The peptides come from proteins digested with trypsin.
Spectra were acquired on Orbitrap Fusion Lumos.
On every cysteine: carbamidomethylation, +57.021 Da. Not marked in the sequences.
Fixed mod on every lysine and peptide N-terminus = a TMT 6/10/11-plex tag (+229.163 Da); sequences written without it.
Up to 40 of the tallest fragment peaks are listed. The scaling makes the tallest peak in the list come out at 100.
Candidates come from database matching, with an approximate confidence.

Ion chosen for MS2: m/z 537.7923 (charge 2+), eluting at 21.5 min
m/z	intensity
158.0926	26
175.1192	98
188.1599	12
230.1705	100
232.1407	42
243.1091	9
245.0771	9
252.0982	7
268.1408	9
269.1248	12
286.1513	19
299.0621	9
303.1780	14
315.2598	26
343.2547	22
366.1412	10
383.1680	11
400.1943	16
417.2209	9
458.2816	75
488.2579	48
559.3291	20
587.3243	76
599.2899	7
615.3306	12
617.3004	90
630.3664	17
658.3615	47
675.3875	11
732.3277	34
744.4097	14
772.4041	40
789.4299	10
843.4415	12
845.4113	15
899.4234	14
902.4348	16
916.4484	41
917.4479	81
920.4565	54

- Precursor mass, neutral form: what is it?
  Result 1073.570 Da; calc: (m/z − 1.00728) × 2.

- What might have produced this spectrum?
  IDEANQR
Estimated confidence: near certain

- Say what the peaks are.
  {"tag ion": 230.1705, "y1": 175.1192, "y5": 617.3004, "b3": 587.3243, "b2": 458.2816, "y4": 488.2579, "b4": 658.3615, "b5": 772.4041, "y6": 732.3277, "y1-NH3": 158.0926, "a1": 315.2598, "b1": 343.2547, "a3": 559.3291, "y2-NH3": 286.1513, "a4": 630.3664, "y3-NH3": 400.1943, "a5": 744.4097, "y2": 303.1780, "internal DE": 245.0771, "internal NQ": 243.1091, "y3": 417.2209, "y5-H2O": 599.2899}